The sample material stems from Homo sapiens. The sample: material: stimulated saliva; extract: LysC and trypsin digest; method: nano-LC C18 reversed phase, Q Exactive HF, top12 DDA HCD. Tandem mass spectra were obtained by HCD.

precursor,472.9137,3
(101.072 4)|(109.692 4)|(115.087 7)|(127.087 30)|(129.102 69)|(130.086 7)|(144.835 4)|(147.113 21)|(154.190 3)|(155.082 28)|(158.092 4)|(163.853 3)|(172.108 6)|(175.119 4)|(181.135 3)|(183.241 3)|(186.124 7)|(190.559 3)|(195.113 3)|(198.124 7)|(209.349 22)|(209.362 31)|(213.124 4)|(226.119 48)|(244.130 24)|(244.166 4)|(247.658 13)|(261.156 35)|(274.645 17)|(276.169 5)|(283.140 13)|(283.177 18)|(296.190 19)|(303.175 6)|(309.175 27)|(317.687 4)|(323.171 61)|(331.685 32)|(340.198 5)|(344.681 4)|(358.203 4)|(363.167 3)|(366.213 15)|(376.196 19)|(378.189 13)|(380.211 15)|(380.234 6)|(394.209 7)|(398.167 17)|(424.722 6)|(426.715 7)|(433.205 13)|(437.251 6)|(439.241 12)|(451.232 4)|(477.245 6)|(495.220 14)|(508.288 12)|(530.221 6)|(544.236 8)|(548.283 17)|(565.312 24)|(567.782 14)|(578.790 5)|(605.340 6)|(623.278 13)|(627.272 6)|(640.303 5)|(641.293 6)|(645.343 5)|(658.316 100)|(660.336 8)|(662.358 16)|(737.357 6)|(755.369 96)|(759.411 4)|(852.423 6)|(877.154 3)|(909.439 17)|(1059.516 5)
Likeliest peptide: PGKPQGPPPQGDNK
Match probability: 99%
Mods: none
Calculated monoisotopic mass: 1415.7157 Da
Source protein: Basic salivary proline-rich protein 2 (PRB2, P02812)
Taxon: Homo sapiens
Order not fixed by the main ion series: P9-Q10, G11-D12
What each peak is: 101.072 -> Imm-Q; 127.087 -> a2; 129.102 -> y1-18; 130.086 -> y1-17; 147.113 -> y1; 155.082 -> b2; 186.124 -> int. GK; 195.113 -> int. PP; 198.124 -> int. PQ-28; 226.119 -> int. PQ; 244.130 -> y2-17; 261.156 -> y2; 274.645 -> b6-17(2+); 283.140 -> int. PQG; 283.177 -> b3; 323.171 -> b7-17(2+); 331.685 -> b7(2+); 378.189 -> y7(2+); 380.211 -> b8(2+); 380.234 -> b4; 398.167 -> int. PQGD; 426.715 -> y8(2+); 433.205 -> y4; 477.245 -> int. PQGPP; 495.220 -> int. PPQGD; 508.288 -> b5; 544.236 -> y5-17; 548.283 -> b6-17; 565.312 -> b6; 567.782 -> y11(2+); 578.790 -> b12(2+); 640.303 -> y6-18; 641.293 -> y6-17; 645.343 -> b7-17; 658.316 -> y6; 660.336 -> y13(2+); 662.358 -> b7; 737.357 -> y7-18; 755.369 -> y7; 759.411 -> b8; 852.423 -> y8; 909.439 -> y9